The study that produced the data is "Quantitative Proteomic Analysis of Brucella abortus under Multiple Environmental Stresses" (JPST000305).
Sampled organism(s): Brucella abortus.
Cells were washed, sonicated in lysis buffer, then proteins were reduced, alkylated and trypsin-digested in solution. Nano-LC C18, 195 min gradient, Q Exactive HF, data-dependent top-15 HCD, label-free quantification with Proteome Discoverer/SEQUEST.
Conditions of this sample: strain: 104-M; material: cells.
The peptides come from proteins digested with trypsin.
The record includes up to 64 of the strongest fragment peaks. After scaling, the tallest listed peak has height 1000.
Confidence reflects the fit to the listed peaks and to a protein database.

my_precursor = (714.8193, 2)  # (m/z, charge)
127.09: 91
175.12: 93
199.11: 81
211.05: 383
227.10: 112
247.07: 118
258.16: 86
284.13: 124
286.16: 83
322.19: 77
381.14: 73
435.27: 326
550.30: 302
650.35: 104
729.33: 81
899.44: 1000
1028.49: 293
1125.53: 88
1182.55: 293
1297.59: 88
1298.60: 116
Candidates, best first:
- MDGPEWYDLFR, almost certain, 99%
Modified residues: none; Molecular formula: C66H89N15O19S; Taxon: Brucella abortus
Identified fragments:
127.09: 91 = ?
175.12: 93 = y1
199.11: 81 = int PE-CO
211.05: 383 = ?
227.10: 112 = int PE
247.07: 118 = b2
258.16: 86 = ?
284.13: 124 = int GPE
286.16: 83 = ?
322.19: 77 = y2
381.14: 73 = ?
435.27: 326 = y3
550.30: 302 = y4
650.35: 104 = ?
729.33: 81 = ?
899.44: 1000 = y6
1028.49: 293 = y7
1125.53: 88 = y8
1182.55: 293 = y9
1297.59: 88 = y10
1298.60: 116 = y10+i